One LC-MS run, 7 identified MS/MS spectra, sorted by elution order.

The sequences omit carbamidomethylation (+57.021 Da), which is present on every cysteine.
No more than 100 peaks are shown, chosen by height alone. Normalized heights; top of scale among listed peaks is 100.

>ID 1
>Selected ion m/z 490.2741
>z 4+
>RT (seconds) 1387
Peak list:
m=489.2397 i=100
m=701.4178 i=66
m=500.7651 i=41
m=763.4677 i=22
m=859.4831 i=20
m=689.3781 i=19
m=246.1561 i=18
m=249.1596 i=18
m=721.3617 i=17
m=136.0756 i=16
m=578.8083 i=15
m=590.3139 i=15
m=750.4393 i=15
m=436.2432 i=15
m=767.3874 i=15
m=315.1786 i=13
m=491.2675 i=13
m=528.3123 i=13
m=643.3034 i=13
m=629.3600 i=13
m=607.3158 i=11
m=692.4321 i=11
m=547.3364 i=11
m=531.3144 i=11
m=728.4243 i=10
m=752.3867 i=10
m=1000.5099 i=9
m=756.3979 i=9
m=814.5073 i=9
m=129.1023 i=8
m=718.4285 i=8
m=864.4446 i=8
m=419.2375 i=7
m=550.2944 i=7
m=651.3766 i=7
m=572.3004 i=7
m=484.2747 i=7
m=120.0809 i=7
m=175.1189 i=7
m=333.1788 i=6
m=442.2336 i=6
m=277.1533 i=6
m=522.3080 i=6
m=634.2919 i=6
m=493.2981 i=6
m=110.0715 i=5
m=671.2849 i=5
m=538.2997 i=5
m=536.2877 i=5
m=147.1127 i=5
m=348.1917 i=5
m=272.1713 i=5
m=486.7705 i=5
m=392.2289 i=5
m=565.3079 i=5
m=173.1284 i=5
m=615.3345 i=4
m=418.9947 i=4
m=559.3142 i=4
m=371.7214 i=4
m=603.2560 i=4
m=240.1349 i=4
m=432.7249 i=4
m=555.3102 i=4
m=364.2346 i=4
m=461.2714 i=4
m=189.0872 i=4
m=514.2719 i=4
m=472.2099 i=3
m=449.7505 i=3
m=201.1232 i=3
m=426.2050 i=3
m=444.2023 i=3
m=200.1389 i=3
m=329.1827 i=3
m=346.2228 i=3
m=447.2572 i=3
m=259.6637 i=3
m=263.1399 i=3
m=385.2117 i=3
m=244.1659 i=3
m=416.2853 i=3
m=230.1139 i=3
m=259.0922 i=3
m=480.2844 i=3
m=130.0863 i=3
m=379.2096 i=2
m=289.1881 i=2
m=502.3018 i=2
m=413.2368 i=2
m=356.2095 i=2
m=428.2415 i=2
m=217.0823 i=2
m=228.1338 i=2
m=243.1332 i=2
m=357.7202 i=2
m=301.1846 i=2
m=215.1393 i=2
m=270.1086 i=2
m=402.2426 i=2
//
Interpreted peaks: y1 +K (147.1127) | y3 +AD (333.1788) | y4 +K (461.2714) | y5 +E (590.3139) | y6 +V (689.3781) | y8 +GL (859.4831) | b3 +HIL (364.2346) | b5 +HQ (629.3600) | b5++ (315.1786) | b6++ +L (371.7214) | b7++ +E (436.2432) | b8 +E (1000.5099) | b8++ (500.7651) | b9++ +V (550.2944) | b10++ +G (578.8083) | y1-H2O (129.1023) | y1-NH3 (130.0863) | y5-H2O (572.3004) | b3-H2O (346.2228) | internal EKA (329.1827) | internal LHQ (379.2096) | imm H (110.0715)
Ranked matches:
1. HILHQLEEVGLVEKADK (secure)
Modified residues: none | Cleavages seen: 12 of 16 | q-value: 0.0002 | Source protein: Small ribosomal subunit protein eS19 (PPAR00522_LOCUS6168, A0A7S0UYS0) | Order not fixed by the main ion series: H1-L3, H4-Q5, A15-D16
Another precursor seems to contribute: YLAVIEAAK (2+, m/z 489.29): b2 (277.1533) | y3 (289.1881) | b3 (348.1917) | b4 (447.2572) | y5 (531.3144) | y7 (701.4178) | y8 (814.5073)

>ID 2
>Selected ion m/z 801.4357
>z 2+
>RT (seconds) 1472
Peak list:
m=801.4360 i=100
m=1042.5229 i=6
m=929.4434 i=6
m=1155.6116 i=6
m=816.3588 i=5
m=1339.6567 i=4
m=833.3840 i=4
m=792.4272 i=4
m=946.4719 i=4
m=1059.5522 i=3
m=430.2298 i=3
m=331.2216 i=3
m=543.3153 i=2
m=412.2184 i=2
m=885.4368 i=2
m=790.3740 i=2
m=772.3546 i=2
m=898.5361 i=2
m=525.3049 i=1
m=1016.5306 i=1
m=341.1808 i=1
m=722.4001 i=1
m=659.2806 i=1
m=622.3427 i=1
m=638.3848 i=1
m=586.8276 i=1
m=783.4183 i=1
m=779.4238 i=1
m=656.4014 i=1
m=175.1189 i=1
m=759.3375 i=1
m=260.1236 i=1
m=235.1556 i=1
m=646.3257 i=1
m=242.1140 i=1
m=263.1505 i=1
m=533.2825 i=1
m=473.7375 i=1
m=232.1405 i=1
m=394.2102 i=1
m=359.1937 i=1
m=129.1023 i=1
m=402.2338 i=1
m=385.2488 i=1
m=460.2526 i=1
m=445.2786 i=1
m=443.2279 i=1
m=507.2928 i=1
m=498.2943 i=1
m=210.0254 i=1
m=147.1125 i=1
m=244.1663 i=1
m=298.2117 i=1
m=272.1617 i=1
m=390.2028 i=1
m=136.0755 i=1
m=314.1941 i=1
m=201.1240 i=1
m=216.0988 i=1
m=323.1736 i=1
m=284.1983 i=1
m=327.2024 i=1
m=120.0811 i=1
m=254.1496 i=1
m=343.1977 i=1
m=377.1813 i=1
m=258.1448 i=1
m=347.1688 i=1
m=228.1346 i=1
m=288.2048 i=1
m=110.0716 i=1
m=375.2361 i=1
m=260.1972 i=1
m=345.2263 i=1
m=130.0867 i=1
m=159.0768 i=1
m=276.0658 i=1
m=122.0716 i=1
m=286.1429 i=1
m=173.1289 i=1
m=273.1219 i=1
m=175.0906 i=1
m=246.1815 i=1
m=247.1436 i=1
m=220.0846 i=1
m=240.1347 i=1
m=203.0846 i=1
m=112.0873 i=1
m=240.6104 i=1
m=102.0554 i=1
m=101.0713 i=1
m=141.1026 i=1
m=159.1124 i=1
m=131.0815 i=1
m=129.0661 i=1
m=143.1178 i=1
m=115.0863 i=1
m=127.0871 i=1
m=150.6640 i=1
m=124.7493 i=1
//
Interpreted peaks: y1 +R (175.1189) | y2 +R (331.2216) | y4 +SD (533.2825) | y8 (833.3840) | y9 +L (946.4719) | y9++ (473.7375) | y10 +I (1059.5522) | y11++ +I (586.8276) | y12++ +A (622.3427) | y14++ +TV (722.4001) | b2 +SA (159.0768) | b3 +T (260.1236) | b4 +V (359.1937) | b5 +A (430.2298) | b6 +I (543.3153) | b7 +I (656.4014) | y2-NH3 (314.1941) | y7-NH3 (759.3375) | y8-NH3 (816.3588) | y9-NH3 (929.4434) | y10-NH3 (1042.5229) | y11-NH3 (1155.6116) | b3-H2O (242.1140) | b4-H2O (341.1808) | b5-H2O (412.2184) | b6-H2O (525.3049) | b7-H2O (638.3848) | a2 (131.0815) | a5 (402.2338) | prec-H2O++ (792.4272) | prec++ (801.4360) | internal TV-CO (173.1289) | internal TV (201.1240) | internal LGG (228.1346) | internal ATV-H2O (254.1496) | internal ATV (272.1617) | internal VAI (284.1983) | internal AII (298.2117) | internal ATVA (343.1977) | imm E (102.0554) | imm R-NH3 (112.0873)
Ranked matches:
1. SATVAIILGGGESDRR (secure)
Modified residues: none | Cleavages seen: 10 of 15 | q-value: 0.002 | Source protein: glucose-1-phosphate adenylyltransferase (PPAR00522_LOCUS6179, A0A6U0V060) | Order not fixed by the main ion series: S1-A2, G9-E12, S13-D14

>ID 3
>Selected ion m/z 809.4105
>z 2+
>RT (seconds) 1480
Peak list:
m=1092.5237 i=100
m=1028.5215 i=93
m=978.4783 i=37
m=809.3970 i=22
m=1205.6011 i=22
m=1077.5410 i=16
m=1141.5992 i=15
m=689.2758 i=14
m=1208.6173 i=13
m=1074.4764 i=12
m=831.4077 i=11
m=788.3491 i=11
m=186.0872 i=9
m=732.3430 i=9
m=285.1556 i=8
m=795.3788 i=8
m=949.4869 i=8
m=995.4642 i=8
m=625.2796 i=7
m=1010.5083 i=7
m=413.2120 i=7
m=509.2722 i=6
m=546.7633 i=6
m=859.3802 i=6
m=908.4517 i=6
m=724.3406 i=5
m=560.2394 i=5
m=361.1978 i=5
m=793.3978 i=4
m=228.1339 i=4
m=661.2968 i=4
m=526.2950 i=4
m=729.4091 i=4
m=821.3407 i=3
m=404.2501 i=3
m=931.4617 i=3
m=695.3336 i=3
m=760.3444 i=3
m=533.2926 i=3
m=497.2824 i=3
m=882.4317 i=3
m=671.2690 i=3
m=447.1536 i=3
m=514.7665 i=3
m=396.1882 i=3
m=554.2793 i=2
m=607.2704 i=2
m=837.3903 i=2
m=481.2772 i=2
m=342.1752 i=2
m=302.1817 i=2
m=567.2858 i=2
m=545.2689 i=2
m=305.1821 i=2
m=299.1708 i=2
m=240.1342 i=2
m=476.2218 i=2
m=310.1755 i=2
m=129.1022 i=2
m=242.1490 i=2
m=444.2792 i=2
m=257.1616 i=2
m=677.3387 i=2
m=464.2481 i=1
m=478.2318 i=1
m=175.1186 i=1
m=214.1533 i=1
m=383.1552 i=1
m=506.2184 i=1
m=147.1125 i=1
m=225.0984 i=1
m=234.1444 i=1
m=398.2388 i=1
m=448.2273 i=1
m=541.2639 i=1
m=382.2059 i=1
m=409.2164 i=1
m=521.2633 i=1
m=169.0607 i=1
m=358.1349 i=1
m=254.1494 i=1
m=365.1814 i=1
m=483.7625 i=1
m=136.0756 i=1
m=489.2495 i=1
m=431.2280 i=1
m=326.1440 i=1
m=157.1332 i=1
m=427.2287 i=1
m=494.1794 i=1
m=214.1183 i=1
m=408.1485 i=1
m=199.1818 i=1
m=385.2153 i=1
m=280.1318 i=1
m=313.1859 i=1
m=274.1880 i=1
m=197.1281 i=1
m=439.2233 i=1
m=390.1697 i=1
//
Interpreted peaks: y1 +K (147.1125) | y2 +S (234.1444) | y3 +A (305.1821) | y4 +V (404.2501) | y5 +E (533.2926) | y8 +DM(ox)L (908.4517) | y9 +S (995.4642) | y10 +P (1092.5237) | y10++ (546.7633) | y11 +L (1205.6011) | b2 +AN (186.0872) | b3 +V (285.1556) | b4 +Q (413.2120) | b5 +L (526.2950) | y1-H2O (129.1022) | y7-CH4SO (729.4091) | y10-CH4SO (1028.5215) | y10-CH4SO++ (514.7665) | b2-NH3 (169.0607) | b4-NH3 (396.1882) | b5-NH3 (509.2722) | a3 (257.1616) | internal NVQ (342.1752) | internal M(ox)LE (390.1697) | internal PSDM(ox) (447.1536) | internal PSDM(ox)L (560.2394) | internal PSDM(ox)LE (689.2758)
Ranked matches:
1. ANVQLPSDM(ox)LEVASK (secure)
Modified residues: oxidation on M9 | Cleavages seen: 11 of 14 | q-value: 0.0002 | Source protein: Uncharacterized protein (PPAR00522_LOCUS12754, A0A6U0W3C2) | Order not fixed by the main ion series: A1-N2, D8-L10

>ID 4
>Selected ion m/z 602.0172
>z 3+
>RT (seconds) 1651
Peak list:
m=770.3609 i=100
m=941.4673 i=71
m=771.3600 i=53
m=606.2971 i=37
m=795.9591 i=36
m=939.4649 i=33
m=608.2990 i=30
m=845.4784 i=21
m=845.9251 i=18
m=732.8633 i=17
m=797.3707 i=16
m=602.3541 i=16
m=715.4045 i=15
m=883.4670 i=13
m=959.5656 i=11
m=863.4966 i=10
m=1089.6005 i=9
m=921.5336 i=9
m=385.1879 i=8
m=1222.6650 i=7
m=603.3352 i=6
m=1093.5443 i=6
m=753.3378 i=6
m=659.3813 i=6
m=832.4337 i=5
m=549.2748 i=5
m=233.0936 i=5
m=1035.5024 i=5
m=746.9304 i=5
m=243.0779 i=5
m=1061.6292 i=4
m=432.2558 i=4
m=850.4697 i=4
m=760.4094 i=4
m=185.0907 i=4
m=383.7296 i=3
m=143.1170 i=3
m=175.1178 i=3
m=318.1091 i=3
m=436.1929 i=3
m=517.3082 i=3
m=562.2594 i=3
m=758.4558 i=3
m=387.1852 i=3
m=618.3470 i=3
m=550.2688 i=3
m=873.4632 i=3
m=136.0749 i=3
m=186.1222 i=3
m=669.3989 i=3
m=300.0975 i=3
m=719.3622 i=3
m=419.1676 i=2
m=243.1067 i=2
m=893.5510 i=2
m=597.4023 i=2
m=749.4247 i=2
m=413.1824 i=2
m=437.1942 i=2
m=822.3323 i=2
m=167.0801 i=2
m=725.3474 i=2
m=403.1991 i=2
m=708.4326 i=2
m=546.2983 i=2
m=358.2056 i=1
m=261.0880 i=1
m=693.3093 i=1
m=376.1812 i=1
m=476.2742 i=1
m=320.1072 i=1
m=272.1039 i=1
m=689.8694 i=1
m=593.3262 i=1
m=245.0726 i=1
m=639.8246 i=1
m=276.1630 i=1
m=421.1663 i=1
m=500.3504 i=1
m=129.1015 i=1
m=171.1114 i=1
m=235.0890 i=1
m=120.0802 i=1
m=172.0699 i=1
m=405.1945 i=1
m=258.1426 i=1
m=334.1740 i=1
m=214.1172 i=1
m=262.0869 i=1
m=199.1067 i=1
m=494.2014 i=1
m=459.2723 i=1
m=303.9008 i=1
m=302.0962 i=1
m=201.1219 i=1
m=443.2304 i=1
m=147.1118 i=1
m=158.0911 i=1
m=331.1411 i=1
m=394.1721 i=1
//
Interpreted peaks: y1 +R (175.1178) | y5 (517.3082) | y6 +T (618.3470) | y7 +P (715.4045) | y7++ (358.2056) | y12 (1222.6650) | y15++ +VLR (795.9591) | b2 +NV (214.1172) | b8 (921.5336) | y1-NH3 (158.0911) | a2 (186.1222) | a8 (893.5510)
Ranked matches:
1. NVVLRPLEPAPTSALAR (probable)
Modified residues: none | Cleavages seen: 7 of 16 | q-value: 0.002 | Source protein: SNU114 homolog (PPAR00522_LOCUS5421, A0A7S0YGH6) | Order not fixed by the main ion series: N1-V2, V3-R5, P6-E8, P9-A10, S13-A16

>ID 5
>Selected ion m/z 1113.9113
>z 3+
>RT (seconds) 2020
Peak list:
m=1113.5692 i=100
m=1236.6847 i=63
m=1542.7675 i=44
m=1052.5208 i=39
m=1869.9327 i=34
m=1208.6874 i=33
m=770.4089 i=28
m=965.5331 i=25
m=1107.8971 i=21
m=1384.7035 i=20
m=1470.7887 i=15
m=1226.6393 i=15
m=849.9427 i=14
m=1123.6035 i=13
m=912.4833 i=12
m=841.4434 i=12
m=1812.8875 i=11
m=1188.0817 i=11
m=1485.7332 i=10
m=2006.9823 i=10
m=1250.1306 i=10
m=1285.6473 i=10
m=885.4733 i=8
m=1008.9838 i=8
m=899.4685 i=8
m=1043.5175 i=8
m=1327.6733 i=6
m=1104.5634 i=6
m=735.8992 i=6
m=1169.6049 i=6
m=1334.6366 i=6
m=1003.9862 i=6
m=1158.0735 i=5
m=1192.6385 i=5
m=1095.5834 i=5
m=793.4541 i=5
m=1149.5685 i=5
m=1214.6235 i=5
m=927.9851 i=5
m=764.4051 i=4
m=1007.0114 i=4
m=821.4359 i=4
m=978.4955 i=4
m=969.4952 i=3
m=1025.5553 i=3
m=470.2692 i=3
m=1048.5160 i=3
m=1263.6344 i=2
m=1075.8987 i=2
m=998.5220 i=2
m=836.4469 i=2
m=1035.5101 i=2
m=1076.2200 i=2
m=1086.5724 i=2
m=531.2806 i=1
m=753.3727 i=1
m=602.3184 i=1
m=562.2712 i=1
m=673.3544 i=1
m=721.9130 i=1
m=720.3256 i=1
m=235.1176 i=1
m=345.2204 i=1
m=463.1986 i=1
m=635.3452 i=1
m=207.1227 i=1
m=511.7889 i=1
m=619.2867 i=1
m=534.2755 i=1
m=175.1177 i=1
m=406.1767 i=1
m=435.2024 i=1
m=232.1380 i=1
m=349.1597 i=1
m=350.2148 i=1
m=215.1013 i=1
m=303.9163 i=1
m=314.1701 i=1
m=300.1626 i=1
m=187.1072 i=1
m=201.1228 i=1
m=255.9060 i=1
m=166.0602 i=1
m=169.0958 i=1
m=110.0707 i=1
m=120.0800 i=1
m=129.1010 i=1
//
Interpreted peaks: y1 +R (175.1177) | y2 +G (232.1380) | y3 +I (345.2204) | y5 +GE (531.2806) | y6 +A (602.3184) | y7 +A (673.3544) | y8 +P (770.4089) | y9 +A (841.4434) | y10 +A (912.4833) | y11 +L (1025.5553) | y13 +GS (1169.6049) | y14 +G (1226.6393) | y15 +T (1327.6733) | y16 +G (1384.7035) | y17 +T (1485.7332) | y18 +G (1542.7675) | y22 (1812.8875) | y23 +G (1869.9327) | y24 +H (2006.9823) | y24++ (1003.9862) | y25++ +P (1052.5208) | y28++ +GTL (1188.0817) | b2 +DV (215.1013) | b3 +V (314.1701) | b4 +R (470.2692) | b9 (965.5331) | b10++ +G (511.7889) | b11 +T (1123.6035) | b12 +L (1236.6847) | b14 +PH (1470.7887) | b14++ (735.8992) | b15++ +G (764.4051) | b17++ +GG (821.4359) | b18++ +G (849.9427) | b19++ +V (899.4685) | b20++ +G (927.9851) | b21++ +T (978.4955) | b22++ +G (1007.0114) | b26++ (1158.0735) | b27++ +L (1214.6235) | b28++ +A (1250.1306) | b29++ +A (1285.6473) | y8-NH3 (753.3727) | y12-NH3 (1095.5834) | y25-H2O++ (1043.5175) | b21-H2O++ (969.4952) | b22-NH3++ (998.5220) | b23-H2O++ (1048.5160) | b26-NH3++ (1149.5685) | a2 (187.1072) | a12 (1208.6874) | prec-H2O+++ (1107.8971) | internal AP (169.0958) | internal SL (201.1228) | internal PH-CO (207.1227) | internal PH (235.1176) | internal PHGG (349.1597) | internal PHGGG (406.1767) | internal PHGGGG (463.1986) | imm H (110.0707)
Ranked matches:
1. DVVRPLIGDGTLPHGGGGVGTGTGGSLAAPAAGEIGR (secure)
Modified residues: none | Cleavages seen: 28 of 36 | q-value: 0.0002 | Source protein: Uncharacterized protein (PPAR00522_LOCUS11333, A0A7S0YKC6) | Order not fixed by the main ion series: D1-V2, P5-D9, G25-S26, G33-E34

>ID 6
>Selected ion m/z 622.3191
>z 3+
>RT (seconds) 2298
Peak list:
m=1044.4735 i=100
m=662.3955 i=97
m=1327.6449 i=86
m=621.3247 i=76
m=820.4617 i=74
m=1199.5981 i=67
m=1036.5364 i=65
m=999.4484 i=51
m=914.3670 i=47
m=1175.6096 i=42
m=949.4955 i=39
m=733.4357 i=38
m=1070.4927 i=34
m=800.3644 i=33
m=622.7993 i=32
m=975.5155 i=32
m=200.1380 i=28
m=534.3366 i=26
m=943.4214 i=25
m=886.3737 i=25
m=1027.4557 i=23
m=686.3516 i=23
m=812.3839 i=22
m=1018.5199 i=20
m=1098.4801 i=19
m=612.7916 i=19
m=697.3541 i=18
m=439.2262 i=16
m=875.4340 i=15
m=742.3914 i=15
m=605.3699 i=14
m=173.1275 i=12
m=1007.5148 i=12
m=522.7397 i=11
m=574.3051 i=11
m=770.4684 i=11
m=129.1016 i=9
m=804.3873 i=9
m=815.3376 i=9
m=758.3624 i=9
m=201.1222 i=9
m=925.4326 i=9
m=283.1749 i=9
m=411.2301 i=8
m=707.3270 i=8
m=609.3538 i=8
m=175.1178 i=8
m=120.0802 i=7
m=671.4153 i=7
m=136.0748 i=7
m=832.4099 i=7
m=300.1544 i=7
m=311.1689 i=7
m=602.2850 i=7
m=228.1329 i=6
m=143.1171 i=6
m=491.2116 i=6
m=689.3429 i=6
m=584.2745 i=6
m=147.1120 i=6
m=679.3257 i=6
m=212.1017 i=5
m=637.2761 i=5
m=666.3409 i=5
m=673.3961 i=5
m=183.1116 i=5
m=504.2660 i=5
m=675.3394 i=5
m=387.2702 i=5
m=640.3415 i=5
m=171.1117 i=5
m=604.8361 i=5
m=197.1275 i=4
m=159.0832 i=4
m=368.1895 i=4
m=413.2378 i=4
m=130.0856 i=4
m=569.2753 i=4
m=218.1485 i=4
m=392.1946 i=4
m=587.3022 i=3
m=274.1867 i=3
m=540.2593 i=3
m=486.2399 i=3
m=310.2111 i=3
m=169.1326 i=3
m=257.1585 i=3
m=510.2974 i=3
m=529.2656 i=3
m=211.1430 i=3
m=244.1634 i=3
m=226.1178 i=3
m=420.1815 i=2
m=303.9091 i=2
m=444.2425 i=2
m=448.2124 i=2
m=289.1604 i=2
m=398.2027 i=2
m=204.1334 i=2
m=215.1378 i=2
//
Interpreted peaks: y1 +R (175.1178) | y2 +V (274.1867) | y3 +I (387.2702) | y4 +F (534.3366) | y5 +A (605.3699) | y6 +G (662.3955) | y7 +A (733.4357) | y8 +S (820.4617) | y9 +E (949.4955) | y10 +S (1036.5364) | y11 +Y (1199.5981) | y13 +GA (1327.6449) | b2 +NI (228.1329) | b5 +PGG (439.2262) | y2-NH3 (257.1585) | y10-H2O (1018.5199) | b9-NH3 (812.3839) | a2 (200.1380) | a5 (411.2301) | internal IP (211.1430) | internal PGG (212.1017) | internal PGGV (311.1689) | internal PGGVG (368.1895) | imm F (120.0802) | imm Y (136.0748)
Ranked matches:
1. NIPGGVGAYSESAGAFIVR (secure)
Modified residues: none | Cleavages seen: 14 of 18 | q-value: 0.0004 | Source protein: alanine transaminase (PPAR00522_LOCUS7866, A0A7S0UTI2) | Order not fixed by the main ion series: N1-I2, P3-G5, G7-A8

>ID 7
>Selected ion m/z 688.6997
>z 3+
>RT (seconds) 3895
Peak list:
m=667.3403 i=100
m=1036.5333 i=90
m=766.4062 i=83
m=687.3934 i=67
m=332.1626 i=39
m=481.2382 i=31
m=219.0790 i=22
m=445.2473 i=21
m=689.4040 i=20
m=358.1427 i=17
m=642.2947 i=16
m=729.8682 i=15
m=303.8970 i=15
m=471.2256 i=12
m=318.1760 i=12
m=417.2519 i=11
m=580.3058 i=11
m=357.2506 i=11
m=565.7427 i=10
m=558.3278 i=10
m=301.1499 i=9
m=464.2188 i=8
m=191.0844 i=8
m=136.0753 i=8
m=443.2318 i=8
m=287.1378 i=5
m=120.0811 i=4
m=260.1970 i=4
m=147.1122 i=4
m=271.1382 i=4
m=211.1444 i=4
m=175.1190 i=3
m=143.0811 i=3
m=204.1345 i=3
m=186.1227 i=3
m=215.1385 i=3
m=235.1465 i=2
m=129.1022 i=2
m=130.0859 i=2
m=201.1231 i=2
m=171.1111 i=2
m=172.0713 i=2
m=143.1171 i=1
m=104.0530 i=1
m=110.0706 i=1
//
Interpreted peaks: y1 +K (147.1122) | y2 +G (204.1345) | y3 +N (318.1760) | y4 +Y (481.2382) | y5 +V (580.3058) | y6 +S (667.3403) | y7 +V (766.4062) | y10 +GNV (1036.5333) | b2 +SM (219.0790) | b3 +L (332.1626) | b4 +I (445.2473) | b5 +I (558.3278) | y1-H2O (129.1022) | y1-NH3 (130.0859) | y2-H2O (186.1227) | y3-NH3 (301.1499) | a2 (191.0844) | a4 (417.2519) | internal IG-CO (143.1171) | internal IG (171.1111) | internal GN (172.0713) | internal IP (211.1444) | internal GNV (271.1382) | internal PEM (358.1427) | internal IPEM (471.2256) | imm M (104.0530) | imm Y (136.0753)
Ranked matches:
1. SMLIIPEMIGNVVSVYNGK (secure)
Modified residues: none | Cleavages seen: 12 of 18 | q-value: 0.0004 | Source protein: 40S ribosomal protein S15 (PPAR00522_LOCUS2500, A0A7S0UPX5) | Order not fixed by the main ion series: S1-M2, P6-I9, G10-V12

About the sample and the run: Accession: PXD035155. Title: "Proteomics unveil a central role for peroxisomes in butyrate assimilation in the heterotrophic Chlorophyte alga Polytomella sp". Organism: Polytomella sp. SAG 198.80. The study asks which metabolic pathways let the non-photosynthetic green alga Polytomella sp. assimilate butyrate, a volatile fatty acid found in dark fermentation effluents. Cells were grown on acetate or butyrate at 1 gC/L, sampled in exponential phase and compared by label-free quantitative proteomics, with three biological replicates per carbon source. Experimental condition: strain: SAG 198.80; material: cells; medium: HAP medium with acetate (1 gC/L); time: exponential growth phase. The protease here was trypsin. Instrument | Q Exactive HF.